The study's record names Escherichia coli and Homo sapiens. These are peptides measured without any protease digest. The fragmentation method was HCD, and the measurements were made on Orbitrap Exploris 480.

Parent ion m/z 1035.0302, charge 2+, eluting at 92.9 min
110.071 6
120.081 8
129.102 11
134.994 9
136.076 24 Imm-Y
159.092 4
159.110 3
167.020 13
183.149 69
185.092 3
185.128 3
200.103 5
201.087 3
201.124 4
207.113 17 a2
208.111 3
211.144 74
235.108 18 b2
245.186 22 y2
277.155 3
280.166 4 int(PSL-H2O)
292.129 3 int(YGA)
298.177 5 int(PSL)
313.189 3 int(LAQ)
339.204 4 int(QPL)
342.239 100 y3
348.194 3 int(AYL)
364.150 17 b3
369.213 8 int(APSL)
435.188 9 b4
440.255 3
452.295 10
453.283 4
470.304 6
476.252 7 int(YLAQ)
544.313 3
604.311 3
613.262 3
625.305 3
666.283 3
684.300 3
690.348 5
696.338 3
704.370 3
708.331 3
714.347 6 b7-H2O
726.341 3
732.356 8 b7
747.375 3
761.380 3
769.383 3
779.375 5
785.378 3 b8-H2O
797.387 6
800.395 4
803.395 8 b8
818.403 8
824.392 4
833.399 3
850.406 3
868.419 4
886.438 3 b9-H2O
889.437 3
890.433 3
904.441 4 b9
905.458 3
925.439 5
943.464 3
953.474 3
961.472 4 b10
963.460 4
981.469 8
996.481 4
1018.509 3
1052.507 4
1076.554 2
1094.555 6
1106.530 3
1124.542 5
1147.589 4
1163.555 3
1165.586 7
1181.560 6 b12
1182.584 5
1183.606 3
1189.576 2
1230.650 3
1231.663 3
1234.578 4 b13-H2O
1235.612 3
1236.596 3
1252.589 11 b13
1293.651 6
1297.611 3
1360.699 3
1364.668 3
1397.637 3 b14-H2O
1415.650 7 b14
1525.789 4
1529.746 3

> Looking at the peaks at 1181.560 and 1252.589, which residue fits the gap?
With a residue mass of 71.037, alanine (A) matches the gap of 71.029.

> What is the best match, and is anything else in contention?
* AYEAPSLATGYGAYLAQPLL: 0.99

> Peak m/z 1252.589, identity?
The ion b13 accounts for m/z 1252.589: the first 13 residues (AYEAPSLATGYGA), charge 1+.